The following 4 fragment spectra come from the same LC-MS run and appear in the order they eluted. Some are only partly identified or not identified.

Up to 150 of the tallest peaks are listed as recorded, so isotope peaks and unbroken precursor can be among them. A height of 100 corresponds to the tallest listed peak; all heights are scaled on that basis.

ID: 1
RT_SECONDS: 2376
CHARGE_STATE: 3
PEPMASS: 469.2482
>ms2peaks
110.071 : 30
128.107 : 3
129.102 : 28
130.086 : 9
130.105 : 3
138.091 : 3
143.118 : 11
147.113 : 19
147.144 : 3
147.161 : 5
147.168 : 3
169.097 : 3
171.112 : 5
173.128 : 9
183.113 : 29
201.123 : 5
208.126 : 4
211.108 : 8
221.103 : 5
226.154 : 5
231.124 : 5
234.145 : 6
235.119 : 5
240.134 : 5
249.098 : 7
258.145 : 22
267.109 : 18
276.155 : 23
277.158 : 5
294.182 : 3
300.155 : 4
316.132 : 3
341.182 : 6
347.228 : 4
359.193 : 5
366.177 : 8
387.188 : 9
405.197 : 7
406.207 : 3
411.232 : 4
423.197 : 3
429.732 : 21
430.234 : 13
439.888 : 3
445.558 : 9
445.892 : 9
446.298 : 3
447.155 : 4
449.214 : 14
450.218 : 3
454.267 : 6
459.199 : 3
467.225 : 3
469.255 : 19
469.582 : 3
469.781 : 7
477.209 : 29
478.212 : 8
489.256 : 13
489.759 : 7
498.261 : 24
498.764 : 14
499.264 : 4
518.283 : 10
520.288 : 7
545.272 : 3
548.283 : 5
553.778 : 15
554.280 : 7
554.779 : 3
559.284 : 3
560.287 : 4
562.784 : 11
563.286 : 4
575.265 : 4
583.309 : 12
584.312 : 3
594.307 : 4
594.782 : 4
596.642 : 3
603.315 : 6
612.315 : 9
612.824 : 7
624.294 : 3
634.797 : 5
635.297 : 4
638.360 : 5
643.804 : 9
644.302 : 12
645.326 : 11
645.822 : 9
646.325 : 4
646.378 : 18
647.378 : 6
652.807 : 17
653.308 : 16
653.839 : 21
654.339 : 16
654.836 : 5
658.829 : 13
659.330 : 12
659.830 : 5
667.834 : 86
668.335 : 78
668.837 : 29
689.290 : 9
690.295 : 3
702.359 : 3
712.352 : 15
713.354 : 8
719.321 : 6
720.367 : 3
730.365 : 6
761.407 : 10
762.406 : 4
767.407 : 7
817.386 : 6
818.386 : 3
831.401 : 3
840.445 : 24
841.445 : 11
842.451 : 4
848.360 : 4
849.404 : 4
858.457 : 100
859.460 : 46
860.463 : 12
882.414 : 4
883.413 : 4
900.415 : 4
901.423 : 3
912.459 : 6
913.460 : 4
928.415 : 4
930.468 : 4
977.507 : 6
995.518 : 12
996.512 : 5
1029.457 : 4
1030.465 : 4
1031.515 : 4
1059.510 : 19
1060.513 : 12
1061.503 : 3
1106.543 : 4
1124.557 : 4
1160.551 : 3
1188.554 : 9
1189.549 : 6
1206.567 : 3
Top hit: VTVE(-h2o)HPDKLEEK, low; alternatively VT(-h2o)VEHPDKLEEK, very low
Peak annotations (best match):
| m/z | ion |
|---|---|
| 858.457 | y7+ |
| 859.460 | y7+ iso1 |
| 110.071 | H immonium |
| 183.113 | b2-H2O+ |
| 129.102 | y1-H2O+ |
| 498.261 | y8++ |
| 840.445 | y7-H2O+ |
| 276.155 | y2+ |
| 258.145 | y2-H2O+ |
| 653.839 | y11++ |
| 429.732 | y7++ |
| 147.113 | y1+ |
| 646.378 | y5+ |
| 654.339 | y11++ iso1 |
| 553.778 | y9++ |
| 712.352 | internal-PDKLEE |
| 449.214 | internal-TVE(-h2o)H |
| 498.764 | y8++ iso1 |
| 489.256 | y8-H2O++ |
| 430.234 | y7++ iso1 |
| 995.518 | y8+ |
| 583.309 | internal-PDKLE |
| 860.463 | y7+ iso2 |
| 841.445 | y7-H2O+ iso1 |
| 518.283 | y4+ |
| 761.407 | y6+ |
| 130.086 | y1-NH3+ |
| 173.128 | a2+ |
| 387.188 | y3-H2O+ |
| 713.354 | internal-PDKLEE iso1 |
| 211.108 | internal-VE(-h2o) |
| 249.098 | internal-E(-h2o)H |
| 520.288 | a5+ |
| 554.280 | y9++ iso1 |
| 405.197 | y3+ |
| 489.759 | y8-H2O++ iso1 |
| 603.315 | y10++ |
| 454.267 | internal-PDKL |
| 341.182 | internal-PDK |
| 647.378 | y5+ iso1 |
| 977.507 | y8-H2O+ |
| 201.123 | b2+ |
| 235.119 | internal-HP |
| 654.836 | y11++ iso2 |
| 277.158 | y2+ iso1 |
| 221.103 | internal-E(-h2o)H-CO |
| 548.283 | b5+ |
| 842.451 | y7-H2O+ iso2 |
| 594.307 | y10-H2O++ |
| 762.406 | y6+ iso1 |
| 499.264 | y8++ iso2 |
| 1106.543 | y9+ |
| 554.779 | y9++ iso2 |
| 450.218 | internal-TVE(-h2o)H iso1 |
| 130.105 | y1-H2O+ iso1 |
| 584.312 | internal-PDKLE iso1 |

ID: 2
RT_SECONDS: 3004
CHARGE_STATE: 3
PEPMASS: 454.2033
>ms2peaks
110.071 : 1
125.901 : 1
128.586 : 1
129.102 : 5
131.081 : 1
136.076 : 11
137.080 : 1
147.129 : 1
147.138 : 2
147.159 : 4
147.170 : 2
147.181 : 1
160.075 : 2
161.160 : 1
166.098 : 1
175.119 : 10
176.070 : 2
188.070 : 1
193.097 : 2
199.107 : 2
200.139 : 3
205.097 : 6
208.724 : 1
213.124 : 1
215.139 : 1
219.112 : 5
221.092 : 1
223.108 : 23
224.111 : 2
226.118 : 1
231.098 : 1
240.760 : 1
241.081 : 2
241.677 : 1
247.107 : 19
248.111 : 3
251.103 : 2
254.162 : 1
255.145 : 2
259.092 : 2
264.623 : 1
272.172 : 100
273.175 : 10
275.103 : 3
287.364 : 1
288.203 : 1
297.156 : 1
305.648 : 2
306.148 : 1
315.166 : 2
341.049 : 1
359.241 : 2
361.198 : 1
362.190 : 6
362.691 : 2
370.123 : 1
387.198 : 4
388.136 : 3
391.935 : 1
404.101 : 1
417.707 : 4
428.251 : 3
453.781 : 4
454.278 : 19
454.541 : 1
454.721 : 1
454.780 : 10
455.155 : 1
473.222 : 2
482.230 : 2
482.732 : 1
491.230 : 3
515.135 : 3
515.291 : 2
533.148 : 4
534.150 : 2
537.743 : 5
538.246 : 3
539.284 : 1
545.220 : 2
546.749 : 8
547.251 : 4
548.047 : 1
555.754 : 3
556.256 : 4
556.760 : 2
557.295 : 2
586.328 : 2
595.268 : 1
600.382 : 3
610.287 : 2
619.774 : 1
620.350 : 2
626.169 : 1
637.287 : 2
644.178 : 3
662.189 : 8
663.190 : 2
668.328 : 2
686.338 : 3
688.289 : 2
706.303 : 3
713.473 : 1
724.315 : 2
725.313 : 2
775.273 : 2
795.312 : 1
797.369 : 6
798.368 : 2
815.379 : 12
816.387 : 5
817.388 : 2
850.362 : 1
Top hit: SYEEELAKDPR + an aluminium ion in place of three protons (+23.958 Da) (site open), fairly high
Peak annotations:
| m/z | ion |
|---|---|
| 272.172 | y2+ |
| 223.108 | a2+ |
| 136.076 | Y immonium |
| 175.119 | y1+ |
| 273.175 | y2+ iso1 |
| 662.189 | b5+ |
| 546.749 | y9-H2O++ |
| 387.198 | y3+ |
| 533.148 | b4+ |
| 547.251 | y9-H2O++ iso1 |
| 644.178 | b5-H2O+ |
| 428.251 | internal-LAKD |
| 515.135 | b4-H2O+ |
| 555.754 | y9++ |
| 491.230 | y8++ |
| 200.139 | internal-AK |
| 315.166 | internal-AKD |
| 586.328 | y5+ |
| 251.103 | b2+ |
| 545.220 | b9++ |
| 255.145 | y2-NH3+ |
| 637.287 | y10++ |
| 224.111 | a2+ iso1 |
| 775.273 | b6+ |
| 534.150 | b4+ iso1 |
| 515.291 | y4+ |
| 482.230 | y8-H2O++ |
| 663.190 | b5+ iso1 |
| 254.162 | y2-H2O+ |
| 482.732 | y8-H2O++ iso1 |
| 137.080 | Y immonium iso1 |

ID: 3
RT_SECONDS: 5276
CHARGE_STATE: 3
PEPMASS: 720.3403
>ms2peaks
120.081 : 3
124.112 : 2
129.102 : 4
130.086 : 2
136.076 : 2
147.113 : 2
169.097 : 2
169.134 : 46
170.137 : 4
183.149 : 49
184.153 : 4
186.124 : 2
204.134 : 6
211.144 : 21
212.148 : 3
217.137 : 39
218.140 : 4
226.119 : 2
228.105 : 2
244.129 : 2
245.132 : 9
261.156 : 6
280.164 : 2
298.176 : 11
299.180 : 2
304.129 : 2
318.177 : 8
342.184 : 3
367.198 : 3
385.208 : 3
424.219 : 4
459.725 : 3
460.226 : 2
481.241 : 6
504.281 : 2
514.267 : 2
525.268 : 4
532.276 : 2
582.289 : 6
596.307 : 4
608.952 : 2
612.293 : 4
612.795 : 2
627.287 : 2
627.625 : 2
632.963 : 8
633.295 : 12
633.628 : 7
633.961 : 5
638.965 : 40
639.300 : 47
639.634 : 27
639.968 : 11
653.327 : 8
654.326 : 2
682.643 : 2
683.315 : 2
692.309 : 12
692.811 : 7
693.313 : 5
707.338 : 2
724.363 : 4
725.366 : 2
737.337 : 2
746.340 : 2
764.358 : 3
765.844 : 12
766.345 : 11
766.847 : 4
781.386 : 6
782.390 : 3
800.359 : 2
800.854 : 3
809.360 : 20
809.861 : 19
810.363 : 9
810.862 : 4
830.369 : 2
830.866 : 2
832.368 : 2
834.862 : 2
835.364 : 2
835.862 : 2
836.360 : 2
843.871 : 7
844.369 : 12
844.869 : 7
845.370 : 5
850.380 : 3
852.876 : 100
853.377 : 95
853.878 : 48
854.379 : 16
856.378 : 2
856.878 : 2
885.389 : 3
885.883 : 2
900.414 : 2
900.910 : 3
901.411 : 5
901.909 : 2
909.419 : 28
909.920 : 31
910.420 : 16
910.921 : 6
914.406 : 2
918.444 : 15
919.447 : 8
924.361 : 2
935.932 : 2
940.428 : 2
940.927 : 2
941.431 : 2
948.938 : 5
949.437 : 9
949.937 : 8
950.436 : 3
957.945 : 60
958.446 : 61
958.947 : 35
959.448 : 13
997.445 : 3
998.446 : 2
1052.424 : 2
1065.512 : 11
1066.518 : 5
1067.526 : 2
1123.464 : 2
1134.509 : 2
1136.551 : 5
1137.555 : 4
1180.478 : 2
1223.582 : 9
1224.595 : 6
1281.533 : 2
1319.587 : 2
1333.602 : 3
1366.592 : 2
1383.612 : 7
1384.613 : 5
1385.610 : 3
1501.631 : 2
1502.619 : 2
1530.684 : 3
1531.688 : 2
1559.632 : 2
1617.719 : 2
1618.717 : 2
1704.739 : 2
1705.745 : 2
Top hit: LMPLSSFC(cam)SAFH(cam)QATYNK, low
Peak annotations:
| m/z | ion |
|---|---|
| 852.876 | y14++ |
| 853.377 | y14++ iso1 |
| 958.446 | y16++ iso1 |
| 957.945 | y16++ |
| 183.149 | internal-PL-CO |
| 853.878 | y14++ iso2 |
| 639.300 | y16+++ iso1 |
| 638.965 | y16+++ |
| 217.137 | a2+ |
| 958.947 | y16++ iso2 |
| 909.920 | y15++ iso1 |
| 909.419 | y15++ |
| 639.634 | y16+++ iso2 |
| 211.144 | internal-PL |
| 809.360 | y13++ |
| 809.861 | y13++ iso1 |
| 854.379 | y14++ iso3 |
| 910.420 | y15++ iso2 |
| 918.444 | y7+ |
| 959.448 | y16++ iso3 |
| 765.844 | y12++ |
| 692.309 | y11++ |
| 844.369 | y14-NH3++ |
| 1065.512 | y8+ |
| 766.345 | y12++ iso1 |
| 298.176 | internal-PLS |
| 639.968 | y16+++ iso3 |
| 245.132 | b2+ |
| 949.437 | y16-NH3++ |
| 810.363 | y13++ iso2 |
| 1223.582 | y10+ |
| 919.447 | y7+ iso1 |
| 949.937 | y16-NH3++ iso1 |
| 692.811 | y11++ iso1 |
| 1383.612 | y11+ |
| 843.871 | y14-H2O++ |
| 844.869 | y14-NH3++ iso1 |
| 910.921 | y15++ iso3 |
| 1224.595 | y10+ iso1 |
| 261.156 | y2+ |
| 1066.518 | y8+ iso1 |
| 1136.551 | y9+ |
| 1384.613 | y11+ iso1 |
| 948.938 | y16-H2O++ |
| 845.370 | y14-NH3++ iso2 |
| 693.313 | y11++ iso2 |
| 901.411 | y7-NH3+ |
| 724.363 | y6+ |
| 596.307 | y5+ |
| 766.847 | y12++ iso2 |
| 184.153 | internal-PL-CO iso1 |
| 424.219 | y3+ |
| 525.268 | y4+ |
| 1137.555 | y9+ iso1 |
| 218.140 | a2+ iso1 |
| 612.293 | y10++ |
| 810.862 | y13++ iso3 |
| 129.102 | y1-H2O+ |
| 950.436 | y16-NH3++ iso2 |
| 900.910 | y15-NH3++ |
| 120.081 | F immonium |
| 800.854 | y13-NH3++ |
| 1385.610 | y11+ iso2 |
| 1530.684 | y12+ |
| 385.208 | internal-PLSS |
| 342.184 | b3+ |
| 212.148 | internal-PL iso1 |
| 459.725 | y7++ |
| 1531.688 | y12+ iso1 |
| 147.113 | y1+ |
| 900.414 | y15-H2O++ |
| 532.276 | internal-PLSSF |
| 612.795 | y10++ iso1 |
| 1705.745 | y14+ iso1 |
| 800.359 | y13-H2O++ |
| 725.366 | y6+ iso1 |
| 1704.739 | y14+ |
| 1617.719 | y13+ |
| 682.643 | y17+++ |
| 1618.717 | y13+ iso1 |
| 1366.592 | y11-NH3+ |
| 130.086 | y1-NH3+ |
| 460.226 | y7++ iso1 |
| 1067.526 | y8+ iso2 |
| 707.338 | y6-NH3+ |
| 280.164 | internal-PLS-H2O |
| 136.076 | Y immonium |
| 244.129 | y2-NH3+ |
| 299.180 | internal-PLS iso1 |

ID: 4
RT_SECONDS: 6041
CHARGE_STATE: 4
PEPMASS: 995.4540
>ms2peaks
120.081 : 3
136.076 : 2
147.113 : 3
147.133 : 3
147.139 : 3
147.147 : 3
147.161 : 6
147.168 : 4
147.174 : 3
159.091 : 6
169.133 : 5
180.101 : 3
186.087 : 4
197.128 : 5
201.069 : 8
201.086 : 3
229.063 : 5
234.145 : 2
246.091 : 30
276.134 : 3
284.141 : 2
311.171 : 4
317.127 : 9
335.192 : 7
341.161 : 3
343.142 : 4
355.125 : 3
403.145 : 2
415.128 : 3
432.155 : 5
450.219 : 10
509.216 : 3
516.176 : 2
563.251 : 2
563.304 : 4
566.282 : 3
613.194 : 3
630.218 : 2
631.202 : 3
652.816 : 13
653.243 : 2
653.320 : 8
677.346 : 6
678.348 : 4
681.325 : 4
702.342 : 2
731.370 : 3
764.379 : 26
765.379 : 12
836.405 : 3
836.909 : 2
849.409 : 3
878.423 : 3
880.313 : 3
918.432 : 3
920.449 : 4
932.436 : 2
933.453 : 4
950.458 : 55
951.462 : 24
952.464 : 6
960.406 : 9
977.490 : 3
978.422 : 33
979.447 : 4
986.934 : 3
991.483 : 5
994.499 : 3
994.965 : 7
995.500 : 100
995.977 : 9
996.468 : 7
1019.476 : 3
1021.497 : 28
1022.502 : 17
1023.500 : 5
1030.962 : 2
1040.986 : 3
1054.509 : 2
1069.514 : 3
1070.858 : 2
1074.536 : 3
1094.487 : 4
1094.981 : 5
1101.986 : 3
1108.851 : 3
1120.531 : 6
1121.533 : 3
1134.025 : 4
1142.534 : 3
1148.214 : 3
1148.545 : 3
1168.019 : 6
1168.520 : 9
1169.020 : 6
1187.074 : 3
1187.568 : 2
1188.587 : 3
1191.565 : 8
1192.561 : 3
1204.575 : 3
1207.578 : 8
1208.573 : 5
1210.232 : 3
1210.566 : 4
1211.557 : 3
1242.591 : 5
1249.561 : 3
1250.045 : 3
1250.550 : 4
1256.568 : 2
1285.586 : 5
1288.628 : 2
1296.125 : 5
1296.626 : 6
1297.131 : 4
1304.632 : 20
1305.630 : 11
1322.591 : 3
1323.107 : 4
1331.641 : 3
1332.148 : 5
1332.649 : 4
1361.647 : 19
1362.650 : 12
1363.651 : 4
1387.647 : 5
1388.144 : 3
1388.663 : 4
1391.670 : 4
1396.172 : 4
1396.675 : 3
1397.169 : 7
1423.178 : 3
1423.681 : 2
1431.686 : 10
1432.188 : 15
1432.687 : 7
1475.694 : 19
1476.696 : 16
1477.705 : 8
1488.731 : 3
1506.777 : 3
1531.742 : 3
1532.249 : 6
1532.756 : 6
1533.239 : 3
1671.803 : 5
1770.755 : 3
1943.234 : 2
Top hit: MNADTDYSIAEAAFNK(ac)GETAM(ox)TINGPWAWSNIDTSK, fairly high
Mass error: +3.6 ppm
Peak annotations:
| m/z | ion |
|---|---|
| 950.458 | y8+ |
| 246.091 | b2+ |
| 1021.497 | y9+ |
| 764.379 | y7+ |
| 951.462 | y8+ iso1 |
| 1304.632 | y11+ |
| 1475.694 | y13+ |
| 1361.647 | y12+ |
| 1022.502 | y9+ iso1 |
| 1476.696 | y13+ iso1 |
| 652.816 | y11++ |
| 1362.650 | y12+ iso1 |
| 765.379 | y7+ iso1 |
| 1305.630 | y11+ iso1 |
| 450.219 | y4+ |
| 317.127 | b3+ |
| 1207.578 | y10+ |
| 1477.705 | y13+ iso2 |
| 653.320 | y11++ iso1 |
| 335.192 | y3+ |
| 159.091 | W immonium |
| 677.346 | y6+ |
| 952.464 | y8+ iso2 |
| 1671.803 | y15-H2O+ |
| 229.063 | b2-NH3+ |
| 432.155 | b4+ |
| 1208.573 | y10+ iso1 |
| 1023.500 | y9+ iso2 |
| 979.447 | precursor-CH4SO++++ |
| 186.087 | internal-NA |
| 563.304 | y5+ |
| 678.348 | y6+ iso1 |
| 1363.651 | y12+ iso2 |
| 681.325 | y12++ |
| 880.313 | b8-H2O+ |
| 415.128 | b4-NH3+ |
| 836.405 | y15-H2O++ |
| 147.113 | y1+ |
| 201.086 | internal-AE |
| 120.081 | F immonium |
| 631.202 | b6-NH3+ |
| 341.161 | internal-GPW |
| 516.176 | b5-NH3+ |
| 836.909 | y15-H2O++ iso1 |
| 630.218 | b6-H2O+ |
| 136.076 | Y immonium |
| 284.141 | internal-PW |
| 234.145 | y2+ |
| 403.145 | internal-ADTD |

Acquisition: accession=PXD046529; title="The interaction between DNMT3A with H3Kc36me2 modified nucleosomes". Species of origin: Homo sapiens. Sample details: material: recombinant DNMT3A1 (1-427) in complex with H3Kc36me2 nucleosomes; treatment: EDC/sulfo-NHS cross-linking; extract: gel bands above DNMT3A1 1-427, tryptic digest. Protease used: trypsin. Instrument: Orbitrap Fusion Lumos.